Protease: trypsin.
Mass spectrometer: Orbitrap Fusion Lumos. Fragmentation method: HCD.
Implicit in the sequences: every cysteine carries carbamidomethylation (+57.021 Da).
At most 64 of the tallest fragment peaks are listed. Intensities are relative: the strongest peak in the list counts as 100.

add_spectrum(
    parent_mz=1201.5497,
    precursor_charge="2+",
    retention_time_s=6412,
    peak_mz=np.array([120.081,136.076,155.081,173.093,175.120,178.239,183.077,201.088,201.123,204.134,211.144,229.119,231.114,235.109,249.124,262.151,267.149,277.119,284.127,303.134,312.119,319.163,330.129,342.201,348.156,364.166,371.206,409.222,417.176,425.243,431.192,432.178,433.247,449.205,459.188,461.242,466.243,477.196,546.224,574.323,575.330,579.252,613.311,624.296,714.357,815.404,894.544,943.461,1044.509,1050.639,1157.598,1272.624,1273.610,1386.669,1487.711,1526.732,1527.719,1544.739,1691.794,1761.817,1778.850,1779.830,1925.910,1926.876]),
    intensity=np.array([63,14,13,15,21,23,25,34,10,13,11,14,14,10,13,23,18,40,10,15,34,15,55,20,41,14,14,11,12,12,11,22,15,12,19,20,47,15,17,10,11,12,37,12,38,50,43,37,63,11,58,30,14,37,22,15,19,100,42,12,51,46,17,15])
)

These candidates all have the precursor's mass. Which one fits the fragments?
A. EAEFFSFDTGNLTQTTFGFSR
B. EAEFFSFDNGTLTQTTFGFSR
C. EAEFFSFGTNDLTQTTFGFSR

C

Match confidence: 99%
Ions assigned: 120.081 [immonium F] | 173.093 [a2] | 175.120 [y1] | 183.077 [b2-H2O] | 201.088 [b2] | 201.123 [int(DL-CO)] | 229.119 [int(DL)] | 231.114 [int(TF-H2O)] | 235.109 [int(FS)] | 249.124 [int(TF)] | 262.151 [y2] | 277.119 [int(EF)] | 312.119 [b3-H2O] | 330.129 [b3] | 348.156 [int(AEF)] | 409.222 [y3] | 449.205 [a4] | 459.188 [b4-H2O] | 466.243 [y4] | 477.196 [b4] | 613.311 [y5] | 714.357 [y6] | 815.404 [y7] | 943.461 [y8] | 1044.509 [y9] | 1157.598 [y10] | 1272.624 [y11] | 1386.669 [y12] | 1487.711 [y13] | 1526.732 [y14-H2O] | 1527.719 [y14-NH3] | 1544.739 [y14] | 1691.794 [y15] | 1761.817 [y16-NH3] | 1778.850 [y16] | 1925.910 [y17]